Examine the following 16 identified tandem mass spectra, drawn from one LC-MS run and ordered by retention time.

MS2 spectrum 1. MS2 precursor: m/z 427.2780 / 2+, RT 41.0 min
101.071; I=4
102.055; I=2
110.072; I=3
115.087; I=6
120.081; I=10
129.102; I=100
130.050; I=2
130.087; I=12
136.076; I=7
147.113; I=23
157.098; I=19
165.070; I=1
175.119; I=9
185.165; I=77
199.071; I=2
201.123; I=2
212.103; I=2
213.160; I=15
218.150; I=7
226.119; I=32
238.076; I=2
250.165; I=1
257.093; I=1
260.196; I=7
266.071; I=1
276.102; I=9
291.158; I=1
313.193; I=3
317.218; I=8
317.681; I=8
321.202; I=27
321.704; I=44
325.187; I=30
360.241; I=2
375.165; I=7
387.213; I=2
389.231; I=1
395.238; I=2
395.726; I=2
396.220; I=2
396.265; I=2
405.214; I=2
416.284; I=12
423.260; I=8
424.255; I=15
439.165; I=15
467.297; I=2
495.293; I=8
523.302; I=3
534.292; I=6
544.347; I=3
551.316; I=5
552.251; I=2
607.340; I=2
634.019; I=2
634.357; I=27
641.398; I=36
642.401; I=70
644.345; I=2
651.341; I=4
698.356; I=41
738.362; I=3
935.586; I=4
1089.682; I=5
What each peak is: 147.113 [y1 +K], 218.150 [y2 +A], 317.218 [y3 +V], 416.284 [y4 +V], 544.347 [y5 +Q], 641.398 [y6 +P], 321.202 [y6++], 213.160 [b2 +VI], 129.102 [y1-H2O], 130.087 [y1-NH3], 201.123 [y2-NH3], 185.165 [a2], 325.187 [internal PQV], 424.255 [internal PQVV], 495.293 [internal PQVVA], 101.071 [immonium Q]
Rank 1: VIPQVVAK - firm
Mass error: -2.2 ppm
Bonds covered: 6 of 7
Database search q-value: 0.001
Order not fixed by the main ion series: V1-I2

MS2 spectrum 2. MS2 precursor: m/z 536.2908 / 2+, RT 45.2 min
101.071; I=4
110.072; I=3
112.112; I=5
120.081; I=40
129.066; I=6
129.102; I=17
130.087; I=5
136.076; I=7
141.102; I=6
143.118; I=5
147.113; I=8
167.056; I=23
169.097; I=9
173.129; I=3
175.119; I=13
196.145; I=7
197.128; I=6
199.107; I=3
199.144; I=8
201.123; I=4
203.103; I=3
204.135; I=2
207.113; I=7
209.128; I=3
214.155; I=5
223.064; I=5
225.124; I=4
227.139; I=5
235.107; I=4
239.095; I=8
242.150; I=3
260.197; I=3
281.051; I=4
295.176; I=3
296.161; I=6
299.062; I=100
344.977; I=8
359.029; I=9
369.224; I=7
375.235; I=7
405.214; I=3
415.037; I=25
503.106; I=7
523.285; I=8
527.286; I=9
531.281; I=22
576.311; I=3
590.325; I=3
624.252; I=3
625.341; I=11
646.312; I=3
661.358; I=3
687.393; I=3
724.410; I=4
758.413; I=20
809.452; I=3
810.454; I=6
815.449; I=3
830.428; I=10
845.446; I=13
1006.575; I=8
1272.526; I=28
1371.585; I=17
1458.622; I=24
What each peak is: 147.113 [y1 +K], 204.135 [y2 +G], 531.281 [y5 +PTE], 646.312 [y6 +D], 830.428 [y8 +AL], 242.150 [b2 +QI], 129.102 [y1-H2O], 130.087 [y1-NH3], 225.124 [b2-NH3], 295.176 [b3-H2O], 296.161 [b3-NH3], 523.285 [b5-H2O], 101.071 [a1], 214.155 [a2], 527.286 [parent-H2O++]
Rank 1: QIALDPTEGK - good
Mass error: +5.8 ppm
Bonds covered: 5 of 9
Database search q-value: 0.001
From protein: Megalin, isoform A (mgl, A8JTM7)
Location: 2004-2013
Order not fixed by the main ion series: Q1-I2, A3-L4, P6-E8

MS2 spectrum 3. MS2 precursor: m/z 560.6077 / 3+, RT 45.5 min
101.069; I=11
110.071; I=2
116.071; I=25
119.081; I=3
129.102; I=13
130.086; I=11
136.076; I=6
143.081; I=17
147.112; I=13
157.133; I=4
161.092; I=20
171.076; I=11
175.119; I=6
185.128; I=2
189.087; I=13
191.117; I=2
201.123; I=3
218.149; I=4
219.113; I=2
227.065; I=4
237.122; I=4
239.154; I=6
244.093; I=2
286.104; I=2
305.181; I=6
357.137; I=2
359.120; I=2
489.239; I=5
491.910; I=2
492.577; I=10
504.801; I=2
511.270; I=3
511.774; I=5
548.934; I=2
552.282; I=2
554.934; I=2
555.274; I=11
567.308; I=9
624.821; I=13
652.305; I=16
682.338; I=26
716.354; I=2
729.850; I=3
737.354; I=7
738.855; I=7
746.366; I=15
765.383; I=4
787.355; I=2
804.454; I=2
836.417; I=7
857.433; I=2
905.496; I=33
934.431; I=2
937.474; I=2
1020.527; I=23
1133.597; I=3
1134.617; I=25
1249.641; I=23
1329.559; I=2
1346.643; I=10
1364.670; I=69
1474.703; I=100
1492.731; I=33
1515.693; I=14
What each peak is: 147.112 [y1 +K], 218.149 [y2 +A], 305.181 [y3 +S], 804.454 [y7], 905.496 [y8 +T], 1020.527 [y9 +D], 567.308 [y10++ +L], 624.821 [y11++ +D], 682.338 [y12++ +D], 746.366 [y13++ +Q], 189.087 [b2 +ST], 129.102 [y1-H2O], 130.086 [y1-NH3], 201.123 [y2-NH3], 1346.643 [y12-NH3], 1474.703 [y13-NH3], 737.354 [y13-H2O++], 171.076 [b2-H2O], 1515.693 [b14-H2O], 161.092 [a2], 554.934 [parent-NH3+++], 244.093 [internal QD], 359.120 [internal QDD]
Rank 1: STQDDLDTLRTESAK - firm
Mass error: +0.2 ppm
Bonds covered: 10 of 14
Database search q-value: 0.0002
Order not fixed by the main ion series: S1-T2, L9-E12

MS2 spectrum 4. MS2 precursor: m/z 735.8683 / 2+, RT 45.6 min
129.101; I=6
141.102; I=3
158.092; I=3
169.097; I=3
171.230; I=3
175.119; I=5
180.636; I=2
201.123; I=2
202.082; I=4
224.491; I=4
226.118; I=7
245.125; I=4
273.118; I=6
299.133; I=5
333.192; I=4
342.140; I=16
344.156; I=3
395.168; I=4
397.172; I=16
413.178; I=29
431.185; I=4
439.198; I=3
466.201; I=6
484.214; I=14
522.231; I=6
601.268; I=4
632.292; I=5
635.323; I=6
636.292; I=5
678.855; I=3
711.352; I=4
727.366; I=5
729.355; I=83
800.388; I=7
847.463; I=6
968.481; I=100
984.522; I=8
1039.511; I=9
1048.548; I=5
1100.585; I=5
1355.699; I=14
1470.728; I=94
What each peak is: 175.119 [y1 +R], 522.231 [y4 +MSE], 847.463 [y7 +IVI], 984.522 [y8 +H], 1355.699 [y11 +KQD], 158.092 [y1-NH3], 226.118 [b2-H2O], 1470.728 [parent]
Rank 1: DKQDHIVIMSER - good
Mass error: -5.2 ppm
Bonds covered: 5 of 11
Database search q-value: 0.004
From protein: Male fertility factor kl3 (kl-3, A8Y5B7)
Location: 3154-3165
Order not fixed by the main ion series: K2-D4, I6-I8, M9-E11

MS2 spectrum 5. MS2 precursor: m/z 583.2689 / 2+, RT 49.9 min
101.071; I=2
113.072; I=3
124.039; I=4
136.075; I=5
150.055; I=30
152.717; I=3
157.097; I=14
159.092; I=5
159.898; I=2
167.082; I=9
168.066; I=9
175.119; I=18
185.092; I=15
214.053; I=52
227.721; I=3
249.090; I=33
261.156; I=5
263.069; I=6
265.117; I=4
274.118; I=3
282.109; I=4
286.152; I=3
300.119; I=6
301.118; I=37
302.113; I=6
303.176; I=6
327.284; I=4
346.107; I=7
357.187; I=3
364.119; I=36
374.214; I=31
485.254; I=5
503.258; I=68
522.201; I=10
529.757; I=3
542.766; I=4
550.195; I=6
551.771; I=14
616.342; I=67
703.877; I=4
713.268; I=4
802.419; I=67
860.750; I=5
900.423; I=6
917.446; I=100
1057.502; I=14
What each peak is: 175.119 [y1 +R], 303.176 [y2 +Q], 374.214 [y3 +A], 503.258 [y4 +E], 616.342 [y5 +I], 802.419 [y6 +W], 917.446 [y7 +D], 249.090 [b2 +TM(ox)], 364.119 [b3 +D], 550.195 [b4 +W], 286.152 [y2-NH3], 357.187 [y3-NH3], 900.423 [y7-NH3], 185.092 [b2-CH4SO], 300.119 [b3-CH4SO], 346.107 [b3-H2O], 522.201 [a4], 263.069 [internal M(ox)D], 274.118 [internal DW-CO], 302.113 [internal DW], 101.071 [immonium Q], 159.092 [immonium W]
Rank 1: TM(ox)DWIEAQR - firm
Mass error: -0.1 ppm
Bonds covered: 7 of 8
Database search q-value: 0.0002
From protein: Cytosol aminopeptidase (S-Lap7, Q500X4)
Location: 241-249
Order not fixed by the main ion series: T1-M2

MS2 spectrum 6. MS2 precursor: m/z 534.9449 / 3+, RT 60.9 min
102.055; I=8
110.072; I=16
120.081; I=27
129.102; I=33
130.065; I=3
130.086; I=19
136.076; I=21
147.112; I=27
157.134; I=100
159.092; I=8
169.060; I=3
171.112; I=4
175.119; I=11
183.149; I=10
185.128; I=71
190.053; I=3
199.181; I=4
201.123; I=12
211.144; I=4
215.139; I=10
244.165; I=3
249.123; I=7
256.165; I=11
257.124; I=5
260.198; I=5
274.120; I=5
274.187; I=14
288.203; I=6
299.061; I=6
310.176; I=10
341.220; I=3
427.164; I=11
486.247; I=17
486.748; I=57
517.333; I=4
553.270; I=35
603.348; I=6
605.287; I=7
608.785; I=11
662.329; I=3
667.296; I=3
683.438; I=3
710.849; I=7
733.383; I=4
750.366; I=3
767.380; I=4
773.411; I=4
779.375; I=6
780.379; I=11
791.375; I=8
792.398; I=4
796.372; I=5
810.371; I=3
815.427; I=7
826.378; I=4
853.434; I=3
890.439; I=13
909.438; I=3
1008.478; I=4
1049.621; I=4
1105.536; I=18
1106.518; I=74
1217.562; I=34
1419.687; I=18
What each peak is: 147.112 [y1 +K], 310.176 [y2 +Y], 792.398 [y6], 1008.478 [y8 +TD], 1105.536 [y9 +P], 553.270 [y9++], 185.128 [b2 +AL], 256.165 [b3 +A], 129.102 [y1-H2O], 130.086 [y1-NH3], 1217.562 [y10-NH3], 608.785 [y10-H2O++], 157.134 [a2], 215.139 [internal TL], 102.055 [immonium E], 110.072 [immonium H], 136.076 [immonium Y]
Rank 1: ALALEPTDHMTLYK - firm
Mass error: +0.3 ppm
Bonds covered: 7 of 13
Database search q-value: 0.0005
Order not fixed by the main ion series: A1-L2, L4-E5, T7-D8, H9-L12

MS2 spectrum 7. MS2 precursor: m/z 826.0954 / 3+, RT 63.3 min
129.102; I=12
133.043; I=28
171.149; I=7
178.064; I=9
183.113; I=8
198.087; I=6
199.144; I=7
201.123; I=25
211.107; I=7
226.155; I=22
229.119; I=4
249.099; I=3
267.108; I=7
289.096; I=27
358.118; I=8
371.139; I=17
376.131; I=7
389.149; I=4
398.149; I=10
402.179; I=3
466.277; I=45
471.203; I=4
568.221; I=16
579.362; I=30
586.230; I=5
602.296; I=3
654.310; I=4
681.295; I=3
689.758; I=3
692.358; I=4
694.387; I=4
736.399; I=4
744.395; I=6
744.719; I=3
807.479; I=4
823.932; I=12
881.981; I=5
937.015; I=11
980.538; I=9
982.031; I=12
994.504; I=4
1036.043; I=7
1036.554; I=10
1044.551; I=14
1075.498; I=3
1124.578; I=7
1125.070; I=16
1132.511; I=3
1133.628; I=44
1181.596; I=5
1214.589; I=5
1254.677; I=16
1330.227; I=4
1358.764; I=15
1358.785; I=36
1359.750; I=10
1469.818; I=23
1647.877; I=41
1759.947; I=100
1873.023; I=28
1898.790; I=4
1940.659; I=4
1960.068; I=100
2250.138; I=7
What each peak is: 466.277 [y4], 579.362 [y5 +I], 694.387 [y6 +D], 807.479 [y7 +I], 1133.628 [y10 +PQT], 1358.785 [y12 +PK], 823.932 [y14++ +C(cam)Q], 1759.947 [y15 +L], 1873.023 [y16 +I], 937.015 [y16++], 1960.068 [y17 +S], 980.538 [y17++], 1044.551 [y18++ +Q], 1124.578 [y19++ +C(cam)], 229.119 [b2 +EV], 389.149 [b3 +C(cam)], 1469.818 [y13-NH3], 1036.043 [y18-NH3++], 211.107 [b2-H2O], 371.139 [b3-H2O], 586.230 [b5-H2O], 201.123 [a2], 226.155 [internal PK], 289.096 [internal C(cam)Q], 358.118 [internal C(cam)QS-H2O], 376.131 [internal C(cam)QS], 402.179 [internal LC(cam)Q], 133.043 [immonium C(cam)], 1036.554 [y18-NH3++ isotope]
Rank 1: EVC(cam)QSILC(cam)QPKPQTIDIPPPR - firm
Mass error: +1.2 ppm
Bonds covered: 12 of 20
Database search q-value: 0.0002
Order not fixed by the main ion series: E1-V2, C8-Q9, P10-K11, P12-T14, P18-R21

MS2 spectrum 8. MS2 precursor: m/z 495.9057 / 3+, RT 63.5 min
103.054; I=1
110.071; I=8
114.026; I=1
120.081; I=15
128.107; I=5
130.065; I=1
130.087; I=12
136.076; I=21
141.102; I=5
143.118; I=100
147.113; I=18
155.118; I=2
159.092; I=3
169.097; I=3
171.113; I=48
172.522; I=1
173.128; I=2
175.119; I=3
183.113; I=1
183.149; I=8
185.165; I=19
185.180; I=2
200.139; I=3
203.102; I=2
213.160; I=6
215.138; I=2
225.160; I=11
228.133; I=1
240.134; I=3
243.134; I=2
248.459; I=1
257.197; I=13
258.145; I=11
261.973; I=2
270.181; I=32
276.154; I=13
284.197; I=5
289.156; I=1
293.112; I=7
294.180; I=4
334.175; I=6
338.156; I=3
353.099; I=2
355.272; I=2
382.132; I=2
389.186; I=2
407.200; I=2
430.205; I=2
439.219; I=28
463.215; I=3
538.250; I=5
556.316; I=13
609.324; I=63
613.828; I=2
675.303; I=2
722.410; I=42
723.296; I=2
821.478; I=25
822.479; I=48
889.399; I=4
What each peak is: 147.113 [y1 +K], 294.180 [y2 +F], 538.250 [y4 +DE], 675.303 [y5 +H], 338.156 [y5++], 889.399 [y7 +DV], 169.097 [b2 +AP], 130.087 [y1-NH3], 141.102 [a2], 110.071 [immonium H], 120.081 [immonium F], 159.092 [immonium W]
Rank 1: APIEWDVHDEFK - good
Mass error: +1.1 ppm
Bonds covered: 6 of 11
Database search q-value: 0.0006
Order not fixed by the main ion series: A1-P2, I3-W5, D6-V7, D9-E10
Probable co-eluting peptide: GIVLGLYEK (2+), giving 171.113 [b2], 270.181 [b3], 276.154 [y2], 439.219 [y3], 609.324 [y5], 722.410 [y6], 821.478 [y7]

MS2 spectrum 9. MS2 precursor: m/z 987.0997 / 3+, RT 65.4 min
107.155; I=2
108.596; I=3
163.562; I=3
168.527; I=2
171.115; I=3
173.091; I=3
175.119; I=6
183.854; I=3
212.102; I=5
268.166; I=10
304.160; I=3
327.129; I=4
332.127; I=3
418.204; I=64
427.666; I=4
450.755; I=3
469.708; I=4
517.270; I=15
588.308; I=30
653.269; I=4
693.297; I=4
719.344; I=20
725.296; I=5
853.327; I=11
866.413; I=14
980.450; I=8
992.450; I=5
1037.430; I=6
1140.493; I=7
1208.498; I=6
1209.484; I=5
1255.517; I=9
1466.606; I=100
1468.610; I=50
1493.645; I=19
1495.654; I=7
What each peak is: 175.119 [y1 +R], 304.160 [y2 +E], 418.204 [y4 +GG], 517.270 [y5 +V], 588.308 [y6 +A], 719.344 [y7 +M], 866.413 [y8 +F], 980.450 [y9 +N], 1140.493 [y10 +C(cam)], 1255.517 [y11 +D], 1466.606 [y13 +PN], 173.091 [b2 +AT], 725.296 [y13-NH3++], 1208.498 [y23-NH3++], 268.166 [b3-H2O], 212.102 [internal NP], 327.129 [internal PND]
Rank 1: ATIPGSHGGAEC(cam)IAGNPNDC(cam)NFMAVGGER - good
Mass error: -1.2 ppm
Bonds covered: 12 of 28
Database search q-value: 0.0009
From protein: AT22944p (tous, Q8IHA3)
Location: 163-191
Order not fixed by the main ion series: A1-T2, I3-N16, P17-N18

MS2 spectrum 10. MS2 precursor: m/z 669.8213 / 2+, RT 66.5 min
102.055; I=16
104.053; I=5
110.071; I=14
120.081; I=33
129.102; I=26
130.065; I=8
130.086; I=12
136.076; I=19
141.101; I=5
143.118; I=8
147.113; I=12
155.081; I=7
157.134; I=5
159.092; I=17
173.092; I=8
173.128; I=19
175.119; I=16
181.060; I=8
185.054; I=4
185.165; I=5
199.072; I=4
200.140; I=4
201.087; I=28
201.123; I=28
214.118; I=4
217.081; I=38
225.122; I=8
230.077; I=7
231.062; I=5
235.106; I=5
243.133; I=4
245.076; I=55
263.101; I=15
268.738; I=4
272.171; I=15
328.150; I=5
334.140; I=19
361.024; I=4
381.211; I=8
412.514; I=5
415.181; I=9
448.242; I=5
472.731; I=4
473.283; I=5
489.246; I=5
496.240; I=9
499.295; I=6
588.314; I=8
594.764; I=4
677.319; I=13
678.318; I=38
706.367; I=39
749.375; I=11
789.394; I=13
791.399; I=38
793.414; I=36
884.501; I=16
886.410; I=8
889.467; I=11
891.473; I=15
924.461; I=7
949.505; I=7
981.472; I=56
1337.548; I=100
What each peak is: 147.113 [y1 +K], 381.211 [y3 +YA], 496.240 [y4 +D], 706.367 [y6 +PI], 793.414 [y7 +S], 924.461 [y8 +M], 981.472 [y9 +G], 245.076 [b2 +DE], 415.181 [b4 +LG], 129.102 [y1-H2O], 130.086 [y1-NH3], 200.140 [y2-H2O], 201.123 [y2-NH3], 217.081 [a2], 102.055 [immonium E], 104.053 [immonium M], 136.076 [immonium Y]
Rank 1: DELGMSPIDYAK - good
Mass error: +8.0 ppm
Bonds covered: 8 of 11
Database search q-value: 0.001
From protein: asparaginase (Dmel\CG8526, Q9VH61)
Location: 566-577
Order not fixed by the main ion series: D1-E2, P7-I8, Y10-A11

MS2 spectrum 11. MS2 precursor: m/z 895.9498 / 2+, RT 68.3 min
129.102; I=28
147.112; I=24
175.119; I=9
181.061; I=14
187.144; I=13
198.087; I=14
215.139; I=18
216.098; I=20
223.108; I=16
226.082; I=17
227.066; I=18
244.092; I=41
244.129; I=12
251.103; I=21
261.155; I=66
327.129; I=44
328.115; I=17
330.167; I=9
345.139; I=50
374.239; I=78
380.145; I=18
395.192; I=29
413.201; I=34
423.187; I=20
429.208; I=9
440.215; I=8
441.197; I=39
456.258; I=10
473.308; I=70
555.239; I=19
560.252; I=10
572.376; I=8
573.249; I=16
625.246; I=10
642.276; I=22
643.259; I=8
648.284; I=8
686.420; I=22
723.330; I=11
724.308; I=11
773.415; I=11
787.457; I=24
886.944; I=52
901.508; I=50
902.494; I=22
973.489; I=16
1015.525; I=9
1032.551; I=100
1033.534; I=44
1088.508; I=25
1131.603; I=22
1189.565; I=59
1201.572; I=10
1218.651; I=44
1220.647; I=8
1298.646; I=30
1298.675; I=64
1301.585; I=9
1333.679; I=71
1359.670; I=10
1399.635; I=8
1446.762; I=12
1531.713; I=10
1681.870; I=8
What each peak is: 147.112 [y1 +K], 261.155 [y2 +N], 374.239 [y3 +L], 473.308 [y4 +V], 572.376 [y5 +V], 686.420 [y6 +N], 787.457 [y7 +T], 901.508 [y8 +N], 1032.551 [y9 +M], 1218.651 [y11 +SV], 1333.679 [y12 +D], 1446.762 [y13 +I], 244.092 [b2 +QD], 345.139 [b3 +T], 573.249 [b5 +ID], 129.102 [y1-H2O], 244.129 [y2-NH3], 1015.525 [y9-NH3], 226.082 [b2-H2O], 227.066 [b2-NH3], 327.129 [b3-H2O], 328.115 [b3-NH3], 440.215 [b4-H2O], 441.197 [b4-NH3], 555.239 [b5-H2O], 642.276 [b6-H2O], 643.259 [b6-NH3], 1399.635 [b13-H2O], 216.098 [a2], 886.944 [parent-H2O++], 187.144 [internal TI-CO], 215.139 [internal TI], 330.167 [internal DTI], 429.208 [internal NTNV]
Rank 1: QDTIDSVMNTNVVLNK - firm
Mass error: -1.7 ppm
Bonds covered: 13 of 15
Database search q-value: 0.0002
From protein: Cilia- and flagella-associated protein 43 (Dmel\CG17687, Q9VU57)
Location: 934-949
Order not fixed by the main ion series: Q1-D2, S6-V7

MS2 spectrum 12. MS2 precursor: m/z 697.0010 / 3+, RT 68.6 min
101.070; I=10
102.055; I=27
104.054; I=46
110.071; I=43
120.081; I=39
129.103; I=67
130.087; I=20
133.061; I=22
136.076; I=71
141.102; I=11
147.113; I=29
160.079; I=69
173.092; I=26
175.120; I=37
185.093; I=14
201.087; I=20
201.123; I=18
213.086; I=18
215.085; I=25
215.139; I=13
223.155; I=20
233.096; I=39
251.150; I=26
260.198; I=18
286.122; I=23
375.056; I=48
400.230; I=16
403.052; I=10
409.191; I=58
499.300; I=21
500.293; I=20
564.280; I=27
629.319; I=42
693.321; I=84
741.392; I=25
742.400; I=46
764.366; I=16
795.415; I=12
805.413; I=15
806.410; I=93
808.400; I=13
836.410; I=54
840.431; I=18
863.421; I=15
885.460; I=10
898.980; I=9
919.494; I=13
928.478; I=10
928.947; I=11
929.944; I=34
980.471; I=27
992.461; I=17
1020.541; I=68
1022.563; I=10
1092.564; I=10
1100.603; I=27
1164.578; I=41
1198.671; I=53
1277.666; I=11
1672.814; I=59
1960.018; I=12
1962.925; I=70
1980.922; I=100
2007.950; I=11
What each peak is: 175.120 [y1 +R], 564.280 [y4 +EM(ox)I], 693.321 [y5 +E], 806.410 [y6 +L], 919.494 [y7 +L], 1020.541 [y8 +T], 1164.578 [y10 +GS], 1277.666 [y11 +L], 836.410 [y14++ +PC(cam)H], 928.947 [y16++ +AN], 233.096 [b2 +MT], 215.085 [b2-H2O], 286.122 [b3-H2O], 102.055 [immonium E], 104.054 [immonium M], 110.071 [immonium H]
Rank 1: MTANPC(cam)HLGSTLLEEM(ox)IR - firm
Mass error: +0.5 ppm
Bonds covered: 10 of 17
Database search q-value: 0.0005
Order not fixed by the main ion series: M1-T2, A3-N4, P5-H7, G9-S10, E15-I17

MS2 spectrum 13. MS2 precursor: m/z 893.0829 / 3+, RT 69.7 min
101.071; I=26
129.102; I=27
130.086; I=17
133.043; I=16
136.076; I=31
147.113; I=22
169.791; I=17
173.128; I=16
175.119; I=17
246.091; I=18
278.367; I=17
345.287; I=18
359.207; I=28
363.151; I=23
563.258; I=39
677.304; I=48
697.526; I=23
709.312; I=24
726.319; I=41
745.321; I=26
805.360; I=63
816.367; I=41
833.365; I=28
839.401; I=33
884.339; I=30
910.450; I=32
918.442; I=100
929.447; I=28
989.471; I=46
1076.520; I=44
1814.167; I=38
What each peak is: 147.113 [y1 +K], 563.258 [y5], 677.304 [y6 +N], 805.360 [y7 +Q], 918.442 [y8 +I], 989.471 [y9 +A], 1076.520 [y10 +S], 816.367 [b8], 929.447 [b9 +I], 709.312 [b13++], 129.102 [y1-H2O], 130.086 [y1-NH3], 101.071 [immonium Q], 133.043 [immonium C(cam)]
Rank 1: KDDVADTAIDDEEALSAIQNNAAC(cam)K - good
Mass error: +3.1 ppm
Bonds covered: 10 of 24
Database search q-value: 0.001
From protein: GH08353p (Dmel\CG14183, Q9VW72)
Location: 236-260
Order not fixed by the main ion series: K1-A8, D10-E13, A14-L15, N21-C24

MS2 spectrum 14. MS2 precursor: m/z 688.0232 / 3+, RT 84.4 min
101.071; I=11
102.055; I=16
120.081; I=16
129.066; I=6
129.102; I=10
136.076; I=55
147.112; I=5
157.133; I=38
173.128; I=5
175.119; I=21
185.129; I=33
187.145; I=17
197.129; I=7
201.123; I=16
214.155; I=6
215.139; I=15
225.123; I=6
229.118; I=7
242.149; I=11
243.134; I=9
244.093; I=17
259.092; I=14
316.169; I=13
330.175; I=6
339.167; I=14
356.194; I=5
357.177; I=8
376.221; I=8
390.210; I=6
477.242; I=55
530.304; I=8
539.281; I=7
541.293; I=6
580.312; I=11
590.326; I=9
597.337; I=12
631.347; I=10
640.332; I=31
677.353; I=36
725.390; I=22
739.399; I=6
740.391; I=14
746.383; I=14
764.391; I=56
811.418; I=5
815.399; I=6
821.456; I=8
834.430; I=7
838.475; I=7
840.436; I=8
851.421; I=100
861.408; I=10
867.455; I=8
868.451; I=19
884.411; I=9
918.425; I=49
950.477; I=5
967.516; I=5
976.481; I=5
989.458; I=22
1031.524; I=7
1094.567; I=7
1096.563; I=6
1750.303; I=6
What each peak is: 175.119 [y1 +R], 631.347 [y6], 746.383 [y7 +D], 861.408 [y8 +D], 918.425 [y9 +G], 989.458 [y10 +A], 185.129 [b2 +AL], 316.169 [b3 +M], 530.304 [b5 +LT], 740.391 [b7-H2O], 157.133 [a2], 1031.524 [parent++], 244.093 [internal AGD], 357.177 [internal LAGD]
Rank 1: ALMLTDLTTLAGDDTAANVR - good
Mass error: +3.2 ppm
Bonds covered: 9 of 19
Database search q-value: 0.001
From protein: deoxyribose-phosphate aldolase (Dera, Q7K209)
Location: 56-75
Order not fixed by the main ion series: A1-L2, L4-T5, D6-L10, T15-V19
Probable co-eluting peptide: QLNLQQLEELSSSLSQSR (3+), giving 242.149 [b2], 356.194 [b3], 390.210 [y3], 477.242 [y4], 590.326 [y5], 597.337 [b5], 725.390 [b6], 764.391 [y7], 838.475 [b7], 851.421 [y8], 967.516 [b8], 1096.563 [b9]

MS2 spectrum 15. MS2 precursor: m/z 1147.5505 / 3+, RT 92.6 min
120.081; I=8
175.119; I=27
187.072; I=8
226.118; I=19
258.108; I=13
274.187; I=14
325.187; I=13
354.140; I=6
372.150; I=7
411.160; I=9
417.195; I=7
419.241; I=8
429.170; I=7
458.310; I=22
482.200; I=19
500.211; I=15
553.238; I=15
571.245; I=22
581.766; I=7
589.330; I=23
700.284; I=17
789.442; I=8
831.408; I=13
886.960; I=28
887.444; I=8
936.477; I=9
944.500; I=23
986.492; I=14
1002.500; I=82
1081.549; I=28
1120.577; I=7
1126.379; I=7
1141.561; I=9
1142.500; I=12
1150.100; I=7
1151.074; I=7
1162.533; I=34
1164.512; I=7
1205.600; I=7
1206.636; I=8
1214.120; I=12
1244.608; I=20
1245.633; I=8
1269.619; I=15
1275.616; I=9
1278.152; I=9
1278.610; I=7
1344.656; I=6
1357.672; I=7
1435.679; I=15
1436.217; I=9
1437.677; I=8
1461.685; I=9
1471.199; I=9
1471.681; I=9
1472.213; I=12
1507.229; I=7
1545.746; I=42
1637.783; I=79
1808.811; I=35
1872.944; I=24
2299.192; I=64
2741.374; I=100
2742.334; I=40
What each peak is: 175.119 [y1 +R], 274.187 [y2 +V], 458.310 [y4 +AL], 831.408 [y7 +EED], 944.500 [y8 +L], 1081.549 [y9 +H], 1244.608 [y10 +Y], 1545.746 [y13 +GMI], 886.960 [y15++ +NL], 936.477 [y16++ +V], 2299.192 [y21], 1150.100 [y21++], 1214.120 [y22++ +Q], 1278.152 [y23++ +Q], 2741.374 [y25 +GE], 1435.679 [y26++ +E], 1471.199 [y27++ +A], 429.170 [b6], 500.211 [b7 +A], 571.245 [b8 +A], 700.284 [b9 +E], 1205.600 [y22-NH3++], 1269.619 [y23-NH3++], 411.160 [b6-H2O], 482.200 [b7-H2O], 553.238 [b8-H2O], 1141.561 [parent-H2O+++], 187.072 [internal GE], 258.108 [internal EQ]
Rank 1: GAGGGEAAEGEQQGGDVVVNLGMIYHLEEDALVR - good
Mass error: -0.5 ppm
Bonds covered: 17 of 33
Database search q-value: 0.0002
From protein: GH26960p (Porin2, Q9VKP2)
Location: 211-244
Order not fixed by the main ion series: G1-E6, G10-E11, G14-V18, N20-L21, G22-I24, E28-D30, A31-L32
Probable co-eluting peptide: LSDTPANM(ox)M(ox)TPSIFAQAAVDALC(cam)PC(cam)GVSVEVR (3+), giving 417.195 [b4], 589.330 [y5], 1002.500 [y9], 1162.533 [y10], 1275.616 [y11], 1461.685 [y13], 1808.811 [b17]

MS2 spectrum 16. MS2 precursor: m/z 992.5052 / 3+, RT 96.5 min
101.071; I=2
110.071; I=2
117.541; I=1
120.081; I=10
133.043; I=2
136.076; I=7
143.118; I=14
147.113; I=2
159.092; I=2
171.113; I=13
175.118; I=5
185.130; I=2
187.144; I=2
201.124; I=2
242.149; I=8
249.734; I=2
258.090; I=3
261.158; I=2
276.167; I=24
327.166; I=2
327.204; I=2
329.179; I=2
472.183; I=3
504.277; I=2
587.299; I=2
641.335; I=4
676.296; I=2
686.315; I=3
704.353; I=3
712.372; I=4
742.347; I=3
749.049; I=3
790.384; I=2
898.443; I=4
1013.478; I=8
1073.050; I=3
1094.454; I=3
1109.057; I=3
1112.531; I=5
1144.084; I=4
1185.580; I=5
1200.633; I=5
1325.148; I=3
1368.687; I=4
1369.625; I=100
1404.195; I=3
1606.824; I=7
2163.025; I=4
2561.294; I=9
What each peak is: 175.118 [y1 +R], 276.167 [y2 +T], 504.277 [y4 +LD], 641.335 [y5 +H], 712.372 [y6 +A], 898.443 [y7 +W], 1013.478 [y8 +D], 1369.625 [y11 +PC(cam)V], 1073.050 [y18++], 1144.084 [y20++ +AA], 1200.633 [y21++ +L], 171.113 [b2 +GL], 242.149 [b3 +A], 329.179 [b4 +S], 742.347 [b8-H2O], 143.118 [a2], 185.130 [internal LA], 258.090 [internal PC(cam)], 327.204 [internal LAAA], 472.183 [internal PC(cam)VD], 110.071 [immonium H], 133.043 [immonium C(cam)], 159.092 [immonium W]
Rank 1: GLASSC(cam)LAAAILHELVPC(cam)VDWAHLDTR - good
Mass error: +4.8 ppm
Bonds covered: 14 of 26
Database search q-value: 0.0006
From protein: Cytosol aminopeptidase (S-Lap7, Q500X4)
Location: 461-487
Order not fixed by the main ion series: G1-L2, S5-C6, A10-V16, P17-V19, L24-D25

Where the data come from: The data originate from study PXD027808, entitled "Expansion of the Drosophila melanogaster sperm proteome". The origin of the sample is Drosophila melanogaster. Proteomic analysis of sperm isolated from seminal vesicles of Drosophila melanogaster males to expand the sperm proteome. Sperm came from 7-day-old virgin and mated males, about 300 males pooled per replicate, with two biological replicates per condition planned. The sample: strain: w1118; material: sperm from seminal vesicles; time: 7 days old; medium: cornmeal medium. Proteins were cut into peptides with trypsin. Mass spectrometer used: Q Exactive.